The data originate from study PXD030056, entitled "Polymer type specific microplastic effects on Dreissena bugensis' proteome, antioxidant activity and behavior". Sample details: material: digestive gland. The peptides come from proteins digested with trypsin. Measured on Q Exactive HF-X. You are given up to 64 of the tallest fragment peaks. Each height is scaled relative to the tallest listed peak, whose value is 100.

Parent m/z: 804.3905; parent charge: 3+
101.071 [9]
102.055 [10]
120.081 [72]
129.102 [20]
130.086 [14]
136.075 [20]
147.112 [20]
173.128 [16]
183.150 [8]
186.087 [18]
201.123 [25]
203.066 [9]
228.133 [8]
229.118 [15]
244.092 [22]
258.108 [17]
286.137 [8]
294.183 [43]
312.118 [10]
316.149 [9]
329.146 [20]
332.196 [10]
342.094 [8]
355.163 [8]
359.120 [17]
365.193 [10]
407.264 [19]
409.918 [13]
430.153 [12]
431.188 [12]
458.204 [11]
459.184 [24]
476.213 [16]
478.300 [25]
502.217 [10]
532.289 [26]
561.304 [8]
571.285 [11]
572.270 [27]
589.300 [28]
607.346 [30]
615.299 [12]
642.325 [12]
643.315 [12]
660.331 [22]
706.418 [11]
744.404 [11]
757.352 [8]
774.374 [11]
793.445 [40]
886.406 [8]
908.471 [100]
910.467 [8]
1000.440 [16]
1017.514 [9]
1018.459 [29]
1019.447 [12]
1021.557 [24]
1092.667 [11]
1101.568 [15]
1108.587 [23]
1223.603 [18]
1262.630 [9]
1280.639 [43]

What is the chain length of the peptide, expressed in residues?
It contains 22 residues.

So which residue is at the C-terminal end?
K, that is, lysine.

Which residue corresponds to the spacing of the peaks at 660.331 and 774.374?
A difference of 114.043 is observed; it matches asparagine (N), residue mass 114.043.

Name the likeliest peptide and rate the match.
QEAFLANEDLGDSLDSVEALFK
Assignment confidence: 99%

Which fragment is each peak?
101.071 a1; 102.055 imm(E); 120.081 imm(F); 129.102 y1-18; 130.086 y1-17; 147.112 y1; 173.128 int SL-28; 186.087 int AN; 201.123 int SL; 203.066 int DS; 229.118 int DL; 244.092 int NE; 258.108 b2; 286.137 int DLG; 294.183 y2; 312.118 b3-17; 316.149 int DSL; 329.146 b3; 332.196 int AFL; 359.120 int NED; 407.264 y3; 458.204 b4-18; 459.184 b4-17; 476.213 b4; 478.300 y4; 561.304 a5; 571.285 b5-18; 572.270 b5-17; 589.300 b5; 607.346 y5; 642.325 b6-18; 643.315 b6-17; 660.331 b6; 706.418 y6; 757.352 b7-17; 774.374 b7; 793.445 y7; 886.406 b8-17; 908.471 y8; 1000.440 b9-18; 1018.459 b9; 1021.557 y9; 1108.587 y10; 1223.603 y11; 1262.630 y12-18; 1280.639 y12

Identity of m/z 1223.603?
m/z 1223.603 is labelled y11, which refers to the last 11 residues (DSLDSVEALFK), charge 1+.

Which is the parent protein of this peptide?
SH3 domain-containing protein (DPMN_194384, A0A9D3XYY4, Dreissena polymorpha), residues 89 to 110 (shared; other genes: 1).

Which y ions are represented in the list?
y1, y2, y3, y4, y5, y6, y7, y8, y9, y10, y11 and y12.